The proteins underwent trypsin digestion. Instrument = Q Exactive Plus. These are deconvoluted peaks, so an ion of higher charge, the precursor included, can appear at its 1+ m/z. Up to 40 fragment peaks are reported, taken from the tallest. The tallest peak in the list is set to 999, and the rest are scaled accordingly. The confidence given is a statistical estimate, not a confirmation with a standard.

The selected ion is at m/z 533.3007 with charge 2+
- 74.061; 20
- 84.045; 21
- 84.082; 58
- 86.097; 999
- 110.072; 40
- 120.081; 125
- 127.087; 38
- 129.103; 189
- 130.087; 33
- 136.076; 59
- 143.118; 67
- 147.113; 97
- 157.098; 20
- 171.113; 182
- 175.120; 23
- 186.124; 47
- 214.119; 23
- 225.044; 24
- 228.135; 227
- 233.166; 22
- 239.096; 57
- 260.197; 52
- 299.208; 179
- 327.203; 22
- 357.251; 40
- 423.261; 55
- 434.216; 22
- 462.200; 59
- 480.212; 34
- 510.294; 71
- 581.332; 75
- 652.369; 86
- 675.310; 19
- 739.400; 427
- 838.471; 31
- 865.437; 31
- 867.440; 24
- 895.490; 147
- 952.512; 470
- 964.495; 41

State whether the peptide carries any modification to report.
Nope.

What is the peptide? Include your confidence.
LNTTAAAYIK (very high, 98%)

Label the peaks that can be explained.
147.11 y1+, 260.20 y2+, 423.26 y3+, 838.47 y8+, 952.51 y9+, 228.14 b2+, 129.10 y1-H2O+, 130.09 y1-NH3+, 214.12 int. AAA, 74.06 imm T, 84.08 imm K-NH3, 86.10 imm L/I, 136.08 imm Y

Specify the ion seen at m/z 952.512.
Ion y9+ is the peak at m/z 952.512: the last 9 residues (NTTAAAYIK), charge 1+.

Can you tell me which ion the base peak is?
Assignment for m/z 86.097: imm L/I, i.e. the immonium ion of leucine or isoleucine.